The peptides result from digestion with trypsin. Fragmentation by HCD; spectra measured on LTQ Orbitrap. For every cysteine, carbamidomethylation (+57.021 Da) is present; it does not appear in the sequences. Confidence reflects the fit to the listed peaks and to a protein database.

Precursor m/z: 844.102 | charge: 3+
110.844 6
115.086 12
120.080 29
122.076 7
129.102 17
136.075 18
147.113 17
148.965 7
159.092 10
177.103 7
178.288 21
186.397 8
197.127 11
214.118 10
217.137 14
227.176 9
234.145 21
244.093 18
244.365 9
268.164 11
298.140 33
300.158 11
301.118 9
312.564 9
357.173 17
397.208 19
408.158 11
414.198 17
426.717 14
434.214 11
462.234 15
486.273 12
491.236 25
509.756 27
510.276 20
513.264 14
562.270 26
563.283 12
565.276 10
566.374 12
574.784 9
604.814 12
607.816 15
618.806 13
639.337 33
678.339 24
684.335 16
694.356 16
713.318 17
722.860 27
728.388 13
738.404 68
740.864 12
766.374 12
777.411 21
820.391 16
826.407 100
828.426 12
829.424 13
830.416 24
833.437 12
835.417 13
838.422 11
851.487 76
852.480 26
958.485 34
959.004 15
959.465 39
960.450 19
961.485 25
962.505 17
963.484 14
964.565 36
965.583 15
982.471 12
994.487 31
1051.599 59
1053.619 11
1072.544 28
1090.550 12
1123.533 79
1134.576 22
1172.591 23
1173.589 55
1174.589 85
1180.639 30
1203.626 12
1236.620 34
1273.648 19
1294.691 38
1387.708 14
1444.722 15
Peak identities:
m/z 147.11: y1
m/z 234.15: y2
m/z 397.21: y3
m/z 639.34: y5
m/z 738.40: y6
m/z 851.49: y7
m/z 964.57: y8
m/z 1051.60: y9
m/z 1180.64: y10
m/z 1294.69: y11
m/z 713.32: b7
m/z 826.41: b8
m/z 462.23: b9 2+
m/z 994.49: b10
m/z 1123.53: b11
m/z 562.27: b11 2+
m/z 1236.62: b12
m/z 618.81: b12 2+
m/z 129.10: y1-H2O
m/z 958.49: y17-NH3 2+
m/z 115.09: a2
m/z 838.42: prec-NH3 3+
m/z 298.14: int(PAE)
m/z 684.34: int(PDRSDL)
m/z 136.08: imm. Y
Suggested sequence: AAPDRSDLPAEINESLIVELYSK 99%
Mods: none
Molecular formula: C111H180N28O39
Share of listed intensity explained: 43%
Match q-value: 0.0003
Residues whose order the peaks leave open: A1-D7, E19-L20